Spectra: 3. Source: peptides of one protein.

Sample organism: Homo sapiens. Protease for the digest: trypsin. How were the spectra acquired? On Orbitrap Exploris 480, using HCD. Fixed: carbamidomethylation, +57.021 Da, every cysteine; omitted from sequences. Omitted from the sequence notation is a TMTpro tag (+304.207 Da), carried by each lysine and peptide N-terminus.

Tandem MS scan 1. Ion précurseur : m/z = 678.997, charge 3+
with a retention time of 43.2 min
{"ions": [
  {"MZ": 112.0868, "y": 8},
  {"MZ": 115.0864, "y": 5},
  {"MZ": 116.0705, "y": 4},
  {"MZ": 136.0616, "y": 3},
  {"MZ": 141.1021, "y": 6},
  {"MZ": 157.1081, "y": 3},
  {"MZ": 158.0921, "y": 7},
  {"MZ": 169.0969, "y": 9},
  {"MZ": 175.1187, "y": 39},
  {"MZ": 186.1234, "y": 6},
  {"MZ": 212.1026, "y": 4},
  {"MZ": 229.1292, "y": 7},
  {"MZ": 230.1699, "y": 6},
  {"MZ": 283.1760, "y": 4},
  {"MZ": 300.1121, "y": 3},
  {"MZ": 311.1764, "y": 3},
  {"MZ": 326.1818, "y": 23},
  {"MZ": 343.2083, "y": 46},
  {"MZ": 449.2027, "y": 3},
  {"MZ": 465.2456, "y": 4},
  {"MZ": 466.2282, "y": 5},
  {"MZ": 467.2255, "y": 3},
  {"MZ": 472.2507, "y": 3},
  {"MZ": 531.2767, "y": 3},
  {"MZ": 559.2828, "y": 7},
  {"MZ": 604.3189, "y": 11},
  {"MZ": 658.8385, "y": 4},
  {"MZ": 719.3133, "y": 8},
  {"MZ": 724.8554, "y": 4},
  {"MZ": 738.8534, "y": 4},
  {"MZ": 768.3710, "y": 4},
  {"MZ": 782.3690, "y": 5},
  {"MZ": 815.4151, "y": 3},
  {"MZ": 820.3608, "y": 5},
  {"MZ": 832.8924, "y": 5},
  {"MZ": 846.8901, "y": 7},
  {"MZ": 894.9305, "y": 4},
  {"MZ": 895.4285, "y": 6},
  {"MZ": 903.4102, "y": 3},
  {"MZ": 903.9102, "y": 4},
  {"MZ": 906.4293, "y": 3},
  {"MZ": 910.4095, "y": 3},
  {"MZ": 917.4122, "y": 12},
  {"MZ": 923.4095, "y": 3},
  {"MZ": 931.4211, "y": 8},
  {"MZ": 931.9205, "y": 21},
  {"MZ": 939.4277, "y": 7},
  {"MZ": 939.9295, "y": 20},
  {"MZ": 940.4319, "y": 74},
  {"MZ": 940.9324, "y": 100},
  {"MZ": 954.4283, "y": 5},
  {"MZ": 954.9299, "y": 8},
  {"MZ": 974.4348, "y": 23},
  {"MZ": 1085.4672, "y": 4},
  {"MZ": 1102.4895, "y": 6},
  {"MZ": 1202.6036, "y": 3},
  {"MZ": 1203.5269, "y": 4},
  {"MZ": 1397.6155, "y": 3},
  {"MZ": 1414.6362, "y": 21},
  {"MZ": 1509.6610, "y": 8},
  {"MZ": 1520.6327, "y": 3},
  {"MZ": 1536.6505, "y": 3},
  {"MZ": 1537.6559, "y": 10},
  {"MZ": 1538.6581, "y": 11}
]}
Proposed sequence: CRPNTQGPTCSEPAR [very high, 99%]
Fragment annotation:
- y1, 175.12
- y3, 343.21
- y4, 472.25
- y5, 559.28
- y6, 719.31
- y7, 820.36
- y8, 917.41
- y9, 974.43
- y10, 1102.49
- y13, 1414.64
- b1, 465.25
- b2^2, 311.18
- b6^2, 531.28
- b9^2, 658.84
- b10^2, 738.85
- b11^2, 782.37
- b12^2, 846.89
- y1-18, 157.11
- y1-17, 158.09
- y2-17, 229.13
- y3-17, 326.18
- y10-17, 1085.47
- y13-17, 1397.62
- b2-17, 604.32
- b4-17, 815.42
- int. PA-28, 141.10
- int. PA, 169.10
- int. PN, 212.10
- immonium R-17, 112.09

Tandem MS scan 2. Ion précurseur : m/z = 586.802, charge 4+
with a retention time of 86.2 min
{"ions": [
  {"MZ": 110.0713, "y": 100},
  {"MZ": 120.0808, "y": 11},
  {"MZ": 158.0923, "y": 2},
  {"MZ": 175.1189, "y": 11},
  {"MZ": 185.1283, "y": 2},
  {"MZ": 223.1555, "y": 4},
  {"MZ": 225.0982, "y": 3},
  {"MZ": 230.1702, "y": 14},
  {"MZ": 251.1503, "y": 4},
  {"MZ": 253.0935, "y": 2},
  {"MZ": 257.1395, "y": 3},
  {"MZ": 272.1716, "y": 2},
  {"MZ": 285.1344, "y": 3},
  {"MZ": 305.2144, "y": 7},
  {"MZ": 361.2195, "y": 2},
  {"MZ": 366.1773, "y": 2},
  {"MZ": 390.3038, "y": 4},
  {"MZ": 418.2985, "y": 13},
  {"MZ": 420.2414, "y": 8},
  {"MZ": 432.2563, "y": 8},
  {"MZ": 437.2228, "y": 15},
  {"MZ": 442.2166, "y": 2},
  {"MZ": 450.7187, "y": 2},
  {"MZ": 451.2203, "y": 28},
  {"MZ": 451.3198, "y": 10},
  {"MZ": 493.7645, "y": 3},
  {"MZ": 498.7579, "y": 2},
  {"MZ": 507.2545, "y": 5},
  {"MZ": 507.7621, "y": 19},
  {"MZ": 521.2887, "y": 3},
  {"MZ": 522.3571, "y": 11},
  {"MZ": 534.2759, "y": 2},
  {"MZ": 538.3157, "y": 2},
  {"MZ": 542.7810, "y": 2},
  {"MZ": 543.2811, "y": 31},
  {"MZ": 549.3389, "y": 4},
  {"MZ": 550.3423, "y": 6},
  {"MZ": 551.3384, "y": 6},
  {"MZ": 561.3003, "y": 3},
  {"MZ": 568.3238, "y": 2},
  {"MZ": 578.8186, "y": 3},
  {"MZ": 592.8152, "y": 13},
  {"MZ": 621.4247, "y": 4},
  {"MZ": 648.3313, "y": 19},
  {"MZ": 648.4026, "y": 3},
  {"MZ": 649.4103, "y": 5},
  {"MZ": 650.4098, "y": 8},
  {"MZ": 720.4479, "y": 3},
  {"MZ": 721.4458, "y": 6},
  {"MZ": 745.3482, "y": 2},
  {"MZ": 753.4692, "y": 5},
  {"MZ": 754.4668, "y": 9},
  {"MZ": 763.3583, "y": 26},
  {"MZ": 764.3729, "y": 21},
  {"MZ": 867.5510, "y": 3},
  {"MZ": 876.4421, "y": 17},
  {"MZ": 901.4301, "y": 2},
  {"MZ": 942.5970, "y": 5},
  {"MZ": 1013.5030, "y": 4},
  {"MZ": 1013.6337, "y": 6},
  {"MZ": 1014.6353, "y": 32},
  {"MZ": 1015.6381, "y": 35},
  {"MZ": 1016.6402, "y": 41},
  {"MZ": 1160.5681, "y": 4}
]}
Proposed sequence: DTQDHLAVFHLDSEASVR [very high, 99%]
Fragment annotation:
- y1, 175.12
- y3, 361.22
- y4, 432.26
- y5, 561.30
- y6, 648.33
- y7, 763.36
- y8, 876.44
- y9, 1013.50
- y9^2, 507.25
- y10, 1160.57
- b1, 420.24
- b2, 521.29
- b4, 764.37
- b5, 901.43
- b5^2, 451.22
- b6^2, 507.76
- b7^2, 543.28
- b8^2, 592.82
- y1-17, 158.09
- y7-18, 745.35
- b5-18^2, 442.22
- b6-18^2, 498.76
- b7-18^2, 534.28
- int. LA, 185.13
- int. HL-28, 223.16
- int. DH-28, 225.10
- int. HL, 251.15
- int. DH, 253.09
- int. FH-28, 257.14
- int. FH, 285.13
- int. DHL, 366.18
- immonium H, 110.07
- immonium F, 120.08
- cleaved tag, 305.21

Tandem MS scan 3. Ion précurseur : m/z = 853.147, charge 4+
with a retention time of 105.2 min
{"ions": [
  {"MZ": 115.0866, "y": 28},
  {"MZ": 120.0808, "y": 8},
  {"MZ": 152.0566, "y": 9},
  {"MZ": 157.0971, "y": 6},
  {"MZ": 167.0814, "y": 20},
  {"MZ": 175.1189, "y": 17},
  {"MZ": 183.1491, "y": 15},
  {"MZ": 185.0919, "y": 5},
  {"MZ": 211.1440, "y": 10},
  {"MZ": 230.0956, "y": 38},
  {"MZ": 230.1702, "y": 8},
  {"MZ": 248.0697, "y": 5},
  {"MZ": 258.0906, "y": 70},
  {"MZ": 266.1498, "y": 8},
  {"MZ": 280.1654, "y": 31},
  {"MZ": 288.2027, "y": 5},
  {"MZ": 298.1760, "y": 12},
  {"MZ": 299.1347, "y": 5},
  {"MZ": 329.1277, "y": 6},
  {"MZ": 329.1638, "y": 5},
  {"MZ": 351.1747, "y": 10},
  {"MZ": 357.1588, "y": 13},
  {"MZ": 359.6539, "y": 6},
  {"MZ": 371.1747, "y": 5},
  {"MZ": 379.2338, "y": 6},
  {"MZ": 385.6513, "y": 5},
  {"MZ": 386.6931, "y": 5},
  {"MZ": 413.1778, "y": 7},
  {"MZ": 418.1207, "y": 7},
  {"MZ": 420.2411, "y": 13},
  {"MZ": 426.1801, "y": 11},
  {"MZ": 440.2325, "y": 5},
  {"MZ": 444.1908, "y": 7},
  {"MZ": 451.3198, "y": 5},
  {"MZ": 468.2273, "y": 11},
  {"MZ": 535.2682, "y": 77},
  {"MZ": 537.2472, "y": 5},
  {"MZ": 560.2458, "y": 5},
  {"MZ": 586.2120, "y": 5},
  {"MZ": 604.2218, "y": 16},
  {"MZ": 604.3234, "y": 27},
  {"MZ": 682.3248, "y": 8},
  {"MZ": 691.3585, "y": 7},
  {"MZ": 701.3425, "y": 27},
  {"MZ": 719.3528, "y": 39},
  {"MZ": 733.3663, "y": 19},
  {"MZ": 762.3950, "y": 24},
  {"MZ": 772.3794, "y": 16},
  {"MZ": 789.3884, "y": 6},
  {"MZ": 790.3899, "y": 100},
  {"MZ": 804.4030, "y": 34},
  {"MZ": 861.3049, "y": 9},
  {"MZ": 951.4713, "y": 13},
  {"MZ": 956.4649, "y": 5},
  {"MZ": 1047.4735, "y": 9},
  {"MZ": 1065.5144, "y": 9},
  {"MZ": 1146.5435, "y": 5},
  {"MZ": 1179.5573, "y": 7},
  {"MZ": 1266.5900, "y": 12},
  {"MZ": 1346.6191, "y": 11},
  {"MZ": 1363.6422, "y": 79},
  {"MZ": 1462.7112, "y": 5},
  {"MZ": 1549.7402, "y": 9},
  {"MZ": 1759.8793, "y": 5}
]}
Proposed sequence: DDPSAPCVSCPCPLSVPSNNFAEGCVLR [very high, 99%]
Fragment annotation:
- y1, 175.12
- y2, 288.20
- y5, 604.32
- y6, 733.37
- y7, 804.40
- y8, 951.47
- y9, 1065.51
- y10, 1179.56
- y11, 1266.59
- y12, 1363.64
- y12^2, 682.32
- y13, 1462.71
- y14, 1549.74
- y16, 1759.88
- b1, 420.24
- b2, 535.27
- b4, 719.35
- b5, 790.39
- b7, 1047.47
- b8, 1146.54
- y12-17, 1346.62
- b4-18, 701.34
- b5-18, 772.38
- a4, 691.36
- a5, 762.40
- int. PS-28, 157.10
- int. PS-18, 167.08
- int. PL-28, 183.15
- int. PS, 185.09
- int. PL, 211.14
- int. PC-28, 230.10
- int. SC, 248.07
- int. PC, 258.09
- int. PLS-18, 280.17
- int. PLS, 298.18
- int. PSN, 299.13
- int. APC, 329.13
- int. PCV, 357.16
- int. CPL, 371.17
- int. PSNN, 413.18
- int. CPC, 418.12
- int. PCVS, 444.19
- int. PCPL, 468.23
- int. PSNNF, 560.25
- int. PCVSC, 604.22
- immonium F, 120.08

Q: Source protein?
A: Laminin subunit alpha-5 (LAMA5, O15230).